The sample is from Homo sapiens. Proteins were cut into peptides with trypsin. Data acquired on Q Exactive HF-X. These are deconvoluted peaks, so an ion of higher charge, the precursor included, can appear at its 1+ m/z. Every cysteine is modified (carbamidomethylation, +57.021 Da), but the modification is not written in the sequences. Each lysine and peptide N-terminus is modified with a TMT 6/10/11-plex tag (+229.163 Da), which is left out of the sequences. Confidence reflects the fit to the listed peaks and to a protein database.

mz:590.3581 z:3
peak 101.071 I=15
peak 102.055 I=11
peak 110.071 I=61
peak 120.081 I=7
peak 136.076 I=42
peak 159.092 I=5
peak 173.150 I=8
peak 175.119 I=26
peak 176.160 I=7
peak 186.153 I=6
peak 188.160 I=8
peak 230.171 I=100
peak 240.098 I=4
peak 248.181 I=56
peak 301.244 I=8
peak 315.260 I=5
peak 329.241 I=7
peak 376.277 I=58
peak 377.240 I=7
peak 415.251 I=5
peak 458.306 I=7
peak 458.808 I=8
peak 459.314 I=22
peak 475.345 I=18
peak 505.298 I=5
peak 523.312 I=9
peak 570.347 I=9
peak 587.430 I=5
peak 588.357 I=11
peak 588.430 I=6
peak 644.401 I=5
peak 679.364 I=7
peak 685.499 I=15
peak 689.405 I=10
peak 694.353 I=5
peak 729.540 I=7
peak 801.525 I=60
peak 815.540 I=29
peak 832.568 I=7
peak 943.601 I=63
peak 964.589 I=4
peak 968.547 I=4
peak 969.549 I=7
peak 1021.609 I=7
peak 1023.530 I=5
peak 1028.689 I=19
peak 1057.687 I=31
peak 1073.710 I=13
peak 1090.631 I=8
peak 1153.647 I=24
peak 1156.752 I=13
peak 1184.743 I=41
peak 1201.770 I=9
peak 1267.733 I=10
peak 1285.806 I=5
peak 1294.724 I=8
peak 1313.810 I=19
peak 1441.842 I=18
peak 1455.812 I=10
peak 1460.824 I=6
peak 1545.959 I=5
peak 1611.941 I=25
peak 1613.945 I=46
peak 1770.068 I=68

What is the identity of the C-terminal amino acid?
Lysine [K].

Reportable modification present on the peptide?
Modifications to report: none.

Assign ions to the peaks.
  376.277 y1+ +K
  475.345 y2+ +V
  588.430 y3+ +I
  968.547 y6+ +YGC
  329.241 b1+ +V
  801.525 b3+ +KD
  964.589 b4+ +Y
  1021.609 b5+ +G
  1294.724 b7+ +CI
  301.244 a1+
  136.076 Imm-Y
  230.171 tag ion

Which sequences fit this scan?
1) VKDYGCIVK: almost certain

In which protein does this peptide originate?
Protein RRP5 homolog (PDCD11, Q14690), residues 552 to 560.

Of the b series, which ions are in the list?
b1, b3, b4, b5 and b7.

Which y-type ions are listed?
y1, y2, y3 and y6.

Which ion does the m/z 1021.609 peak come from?
m/z 1021.609: b5+, the first 5 residues (VKDYG), charge 1+.